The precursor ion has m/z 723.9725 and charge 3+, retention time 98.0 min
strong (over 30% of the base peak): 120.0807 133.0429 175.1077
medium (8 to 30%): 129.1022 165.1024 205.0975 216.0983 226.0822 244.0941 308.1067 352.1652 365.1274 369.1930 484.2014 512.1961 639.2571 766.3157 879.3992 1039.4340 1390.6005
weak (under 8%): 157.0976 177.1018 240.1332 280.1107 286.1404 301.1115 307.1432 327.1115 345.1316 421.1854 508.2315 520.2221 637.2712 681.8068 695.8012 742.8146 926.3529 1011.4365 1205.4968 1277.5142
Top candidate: FGFC[+57.0215]PMAAHEEIC[+57.0215]TTNEGV, probability 90%
Molecular formula: C92H136N24O31S3 | Theoretical neutral mass: 2168.8965 Da | Precursor mass error: -0.4 ppm | Protein: Fibronectin (FN1, P02751) | Protein's organism: Homo sapiens | Observed mass: 2168.896 Da | Cleavage: one end was not made by the enzyme | Stretches of unproven order: F1-G2, P5-E11, C13-E17, G18-V19
Annotated peaks: 120.08 F immonium, 133.04 C(cam) immonium, 157.10 y2-H2O, 175.11 y2, 177.10 a2, 205.10 b2, 216.10 internal TN, 226.08 internal NE-H2O, 244.09 internal NE, 280.11 internal FC[+57.0215]-CO, 286.14 y3-H2O, 308.11 internal FC[+57.0215], 352.17 b3, 365.13 internal GFC[+57.0215], 484.20 a4, 508.23 internal PMAAH, 512.20 b4, 639.26 b11(2+), 695.80 b12(2+), 1277.51 b11, 1390.60 b12

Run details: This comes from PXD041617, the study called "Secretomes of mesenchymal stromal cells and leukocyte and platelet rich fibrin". The sample was sourced from Homo sapiens. Protein digestion was performed with trypsin. Run on LTQ Orbitrap Elite, fragmented with HCD.